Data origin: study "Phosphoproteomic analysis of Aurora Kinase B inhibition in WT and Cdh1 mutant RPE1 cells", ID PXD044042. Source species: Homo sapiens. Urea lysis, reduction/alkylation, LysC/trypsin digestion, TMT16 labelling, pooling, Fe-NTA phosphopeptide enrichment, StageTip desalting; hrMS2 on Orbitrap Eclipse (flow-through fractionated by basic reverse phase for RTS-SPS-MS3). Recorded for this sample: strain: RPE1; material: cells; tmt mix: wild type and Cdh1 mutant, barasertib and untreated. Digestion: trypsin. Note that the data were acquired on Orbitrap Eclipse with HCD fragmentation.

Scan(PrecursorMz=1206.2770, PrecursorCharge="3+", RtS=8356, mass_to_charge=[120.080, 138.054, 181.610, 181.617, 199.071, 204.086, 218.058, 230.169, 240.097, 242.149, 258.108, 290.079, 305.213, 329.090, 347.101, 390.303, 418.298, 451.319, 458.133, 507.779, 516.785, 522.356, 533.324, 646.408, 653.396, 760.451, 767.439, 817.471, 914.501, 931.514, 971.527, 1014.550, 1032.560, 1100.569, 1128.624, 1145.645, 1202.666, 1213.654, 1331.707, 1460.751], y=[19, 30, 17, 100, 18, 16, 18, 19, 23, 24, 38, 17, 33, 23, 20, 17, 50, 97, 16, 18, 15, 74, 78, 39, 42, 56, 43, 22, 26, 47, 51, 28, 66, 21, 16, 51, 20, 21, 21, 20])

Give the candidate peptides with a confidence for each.
(tmtpro)-LDLNGNTLGEEGC(cam)EQLQEVLEGFNMAK(tmtpro) - 0.99

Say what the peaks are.
  451.319 y1
  522.356 y2
  653.396 y3
  767.439 y4
  914.501 y5
  971.527 y6
  1100.569 y7
  1213.654 y8
  418.298 b1
  533.324 b2
  646.408 b3
  760.451 b4
  817.471 b5
  931.514 b6
  1032.560 b7
  1145.645 b8
  1202.666 b9
  1331.707 b10
  1460.751 b11
  1014.550 b7-H2O
  1128.624 b8-NH3
  390.303 a1
  218.058 int. GC(cam)
  240.097 int. EQ-H2O
  242.149 int. QL
  258.108 int. EQ
  290.079 int. C(cam)E
  329.090 int. EGC(cam)-H2O
  347.101 int. EGC(cam)
  120.080 immonium F
  305.213 cleaved tag